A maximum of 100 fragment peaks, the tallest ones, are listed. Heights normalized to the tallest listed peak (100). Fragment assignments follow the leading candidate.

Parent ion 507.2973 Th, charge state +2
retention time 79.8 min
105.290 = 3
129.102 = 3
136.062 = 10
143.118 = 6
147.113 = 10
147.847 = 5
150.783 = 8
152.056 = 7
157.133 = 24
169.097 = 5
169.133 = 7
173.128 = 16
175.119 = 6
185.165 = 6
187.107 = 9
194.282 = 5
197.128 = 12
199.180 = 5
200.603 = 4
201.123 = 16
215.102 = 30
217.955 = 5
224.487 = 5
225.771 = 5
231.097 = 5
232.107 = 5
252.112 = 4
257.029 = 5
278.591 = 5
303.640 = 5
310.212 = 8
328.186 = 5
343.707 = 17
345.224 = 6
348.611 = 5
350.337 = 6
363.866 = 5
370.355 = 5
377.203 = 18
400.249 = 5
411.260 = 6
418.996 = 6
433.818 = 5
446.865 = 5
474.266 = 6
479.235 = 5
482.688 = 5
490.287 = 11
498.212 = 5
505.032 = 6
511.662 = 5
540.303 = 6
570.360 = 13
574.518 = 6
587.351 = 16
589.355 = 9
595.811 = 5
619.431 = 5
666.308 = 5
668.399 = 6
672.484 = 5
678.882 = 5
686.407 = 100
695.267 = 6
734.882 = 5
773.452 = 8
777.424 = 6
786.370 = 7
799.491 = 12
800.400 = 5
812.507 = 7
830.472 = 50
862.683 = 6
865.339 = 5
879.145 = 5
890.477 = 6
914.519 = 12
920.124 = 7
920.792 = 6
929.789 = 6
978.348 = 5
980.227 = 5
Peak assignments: 147.113: y(1) +K; 377.203: y(3) +TE; 490.287: y(4) +L; 589.355: y(5) +V; 686.407: y(6) +P; 343.707: y(6)++; 799.491: y(7) +I; 400.249: y(7)++; 914.519: y(8) +D; 215.102: b(2) +VD; 328.186: b(3) +I; 129.102: y(1)-H2O; 668.399: y(6)-H2O; 187.107: a(2); 310.212: internal IPV; 411.260: internal PVLT; 540.303: internal PVLTE
Best candidate: VDIPVLTEK - 0.99
PTMs: none
Precursor mass error: -0.4 ppm
Intensity explained: 36%
Protein: Pyruvate kinase (CHLRE_05g234700v5, A0A2K3DST4)
Observed mass: 1012.580 Da

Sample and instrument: The biological material was derived from Chlamydomonas reinhardtii. Conditions of this sample: material: soluble secretome of mating gametes; extract: SDS-PAGE gel slice, tryptic digest. Digestion enzyme: trypsin. Instrument used: Orbitrap Fusion.